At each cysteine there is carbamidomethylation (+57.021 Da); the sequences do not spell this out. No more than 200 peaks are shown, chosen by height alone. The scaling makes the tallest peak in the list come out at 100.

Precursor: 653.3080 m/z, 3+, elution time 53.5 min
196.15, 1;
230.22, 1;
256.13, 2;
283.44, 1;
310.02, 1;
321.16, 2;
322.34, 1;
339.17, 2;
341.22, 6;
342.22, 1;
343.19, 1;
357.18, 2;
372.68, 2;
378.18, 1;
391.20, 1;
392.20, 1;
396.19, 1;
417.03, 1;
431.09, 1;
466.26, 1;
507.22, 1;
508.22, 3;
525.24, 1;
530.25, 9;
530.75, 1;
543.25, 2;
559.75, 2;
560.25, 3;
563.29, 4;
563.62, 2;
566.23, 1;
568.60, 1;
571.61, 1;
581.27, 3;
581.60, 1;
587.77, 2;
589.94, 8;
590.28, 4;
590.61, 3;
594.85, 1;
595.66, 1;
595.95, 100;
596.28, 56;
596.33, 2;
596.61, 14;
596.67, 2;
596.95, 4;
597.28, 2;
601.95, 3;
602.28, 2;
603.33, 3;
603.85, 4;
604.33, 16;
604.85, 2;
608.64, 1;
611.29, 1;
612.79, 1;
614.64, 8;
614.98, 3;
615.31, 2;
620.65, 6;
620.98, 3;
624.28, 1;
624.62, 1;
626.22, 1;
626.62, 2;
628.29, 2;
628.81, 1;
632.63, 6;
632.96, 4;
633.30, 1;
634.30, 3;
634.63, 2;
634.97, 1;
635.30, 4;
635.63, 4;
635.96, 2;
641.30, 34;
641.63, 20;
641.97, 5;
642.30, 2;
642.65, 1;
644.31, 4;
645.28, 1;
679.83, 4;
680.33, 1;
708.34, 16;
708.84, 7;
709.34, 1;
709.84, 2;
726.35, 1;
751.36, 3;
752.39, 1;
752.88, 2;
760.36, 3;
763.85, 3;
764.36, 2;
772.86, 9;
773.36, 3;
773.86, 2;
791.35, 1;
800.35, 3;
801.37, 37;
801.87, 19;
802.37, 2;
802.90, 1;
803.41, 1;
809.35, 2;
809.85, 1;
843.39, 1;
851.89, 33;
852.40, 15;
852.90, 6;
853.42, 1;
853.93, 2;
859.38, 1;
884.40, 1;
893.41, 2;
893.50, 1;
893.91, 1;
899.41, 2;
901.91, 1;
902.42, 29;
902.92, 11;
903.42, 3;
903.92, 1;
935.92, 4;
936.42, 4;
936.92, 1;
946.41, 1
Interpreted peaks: 341.22: y3 | 508.22: y4 | 645.28: y5 | 372.68: y6^2+ | 859.38: y7 | 946.41: y8 | 530.25: y9^2+ | 587.77: y10^2+ | 644.31: y11^2+ | 679.83: y12^2+ | 708.34: y13^2+ | 772.86: y14^2+ | 801.37: y15^2+ | 851.89: y16^2+ | 902.42: y17^2+ | 601.95: y17^3+ | 634.30: y18^3+ | 256.13: b3 | 357.18: b4 | 543.25: b6 | 899.41: b10 | 809.35: b16^2+ | 726.35: y6-18 | 635.30: y11-18^2+ | 763.85: y14-18^2+ | 752.39: y15-98^2+ | 802.90: y16-98^2+ | 893.41: y17-18^2+ | 339.17: b4-18 | 396.19: b5-18 | 525.24: b6-18 | 760.36: b16-98^2+ | 800.35: b16-18^2+ | 620.65: prec-98^3+ | 342.22: y3 13C | 530.75: y9^2+ 13C | 602.28: y17^3+ 13C | 620.98: prec-98^3+ 13C | 634.63: y18^3+ 13C | 634.97: y18^3+ 13C2 | 680.33: y12^2+ 13C | 708.84: y13^2+ 13C | 709.34: y13^2+ 13C2 | 709.84: y13^2+ 13C3 | 752.88: y15-98^2+ 13C | 764.36: y14-18^2+ 13C | 773.36: y14^2+ 13C | 773.86: y14^2+ 13C2 | 801.87: y15^2+ 13C | 802.37: y15^2+ 13C2 | 803.41: y16-98^2+ 13C | 809.85: b16^2+ 13C | 852.40: y16^2+ 13C | 852.90: y16^2+ 13C2 | 893.91: y17-18^2+ 13C | 902.92: y17^2+ 13C | 903.42: y17^2+ 13C2 | 903.92: y17^2+ 13C3
Plausible peptides: {"GPTTGEGALDLSDVHS(ph)PPK": 0.99}
Molecular formula: C80H129N22O33P
Monoisotopic mass: 1956.8830 Da
Matched intensity: 44%
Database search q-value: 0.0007
Protein: Centrosomal protein 43 (CEP43, O95684)
Residues whose order the peaks leave open: P17-K19

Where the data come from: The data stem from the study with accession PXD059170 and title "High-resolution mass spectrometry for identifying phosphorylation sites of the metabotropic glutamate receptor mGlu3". Source organism: Homo sapiens. Experimental condition: strain: HEK293F; material: purified mGlu3-beta-arrestin1-scFv30 protein complex; genotype: co-expression of FLAG-mGlu3, beta-arrestin1-scFv30 and GRK2; medium: SMM293-TII expression medium; time: 48 h post-transfection; extract: Fe-NTA phosphopeptide enrichment of tryptic digest. The peptides result from digestion with trypsin. Fragmentation was carried out by CID, with Orbitrap Fusion as the instrument.